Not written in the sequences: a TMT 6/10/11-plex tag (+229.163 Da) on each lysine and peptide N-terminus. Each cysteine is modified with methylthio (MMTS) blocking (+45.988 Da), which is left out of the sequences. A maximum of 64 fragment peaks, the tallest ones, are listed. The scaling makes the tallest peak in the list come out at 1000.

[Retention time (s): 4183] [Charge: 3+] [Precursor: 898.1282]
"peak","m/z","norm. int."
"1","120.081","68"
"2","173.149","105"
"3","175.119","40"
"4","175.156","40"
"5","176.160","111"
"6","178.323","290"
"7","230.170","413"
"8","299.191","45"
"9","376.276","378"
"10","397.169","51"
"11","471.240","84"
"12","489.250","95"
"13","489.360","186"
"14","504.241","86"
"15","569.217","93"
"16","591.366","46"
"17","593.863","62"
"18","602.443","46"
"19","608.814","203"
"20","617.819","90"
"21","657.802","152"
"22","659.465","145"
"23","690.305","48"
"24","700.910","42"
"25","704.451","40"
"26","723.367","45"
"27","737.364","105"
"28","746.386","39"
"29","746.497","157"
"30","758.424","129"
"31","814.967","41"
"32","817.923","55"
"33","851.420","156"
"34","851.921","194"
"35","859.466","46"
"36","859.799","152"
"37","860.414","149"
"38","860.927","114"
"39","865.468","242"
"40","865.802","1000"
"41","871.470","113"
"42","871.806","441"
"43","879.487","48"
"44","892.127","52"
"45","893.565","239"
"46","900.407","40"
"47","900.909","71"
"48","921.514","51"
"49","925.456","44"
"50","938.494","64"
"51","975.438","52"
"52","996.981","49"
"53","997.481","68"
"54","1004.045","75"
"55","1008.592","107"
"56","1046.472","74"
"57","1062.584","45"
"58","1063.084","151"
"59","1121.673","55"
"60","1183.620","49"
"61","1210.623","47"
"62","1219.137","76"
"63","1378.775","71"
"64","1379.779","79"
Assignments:
376.28  y1 +K
489.36  y2 +L
602.44  y3 +L
659.47  y4 +G
746.50  y5 +S
893.57  y6 +F
1008.59  y7 +D
1121.67  y8 +L
1378.78  y11 +AGE
1062.58  y16(2+)
397.17  b1 +S[Phospho]
569.22  b3 +GD
657.80  b8(2+)
900.41  b13(2+)
471.24  b3-H3PO4
608.81  b8-H3PO4(2+)
737.36  b11-H3PO4(2+)
851.42  b13-H3PO4(2+)
996.98  b16-H3PO4(2+)
865.47  parent-H3PO4(3+)
892.13  parent-H2O(3+)
120.08  Imm-F
230.17  intact tag
851.92  b13-H3PO4(2+) M+1
900.91  b13(2+) M+1
997.48  b16-H3PO4(2+) M+1
1379.78  y11 M+1
Peptide: S[Phospho]GDGKSEDAGELDFSGLLK
Reliability: 98%
Modifications: phosphorylation on S1; Formula: C105[13C]12H190N24[15N]3O42P; Mass error: +0.5 ppm; Bond coverage: 11 of 18; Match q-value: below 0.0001; Source protein: Myosin-binding protein C, fast-type (Mybpc2, Q5XKE0); Taxon: Mus musculus; Stretches of unproven order: G2-D3, G4-D8, A9-E11

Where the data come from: Source species: Mus musculus. Tissue proteins extracted, trypsin digested, TMT 10-plex labeled and pooled; acetyl-lysine immunoaffinity enrichment, then TiO2 phosphopeptide enrichment of flow-through; 2D nanoLC-MS/MS on Dionex UltiMate 3000 with Orbitrap Fusion Lumos, MS2 quantification. Experimental condition: strain: C57BL/6J; material: quadriceps muscle; extract: TiO2 phosphopeptide enrichment (acetyl-lysine flow-through); sex: male; mixed groups: young, aged, aged + Corylin, pooled reference. The protein sample was treated with trypsin for digestion. The experiment used Orbitrap Fusion Lumos as its mass spectrometer.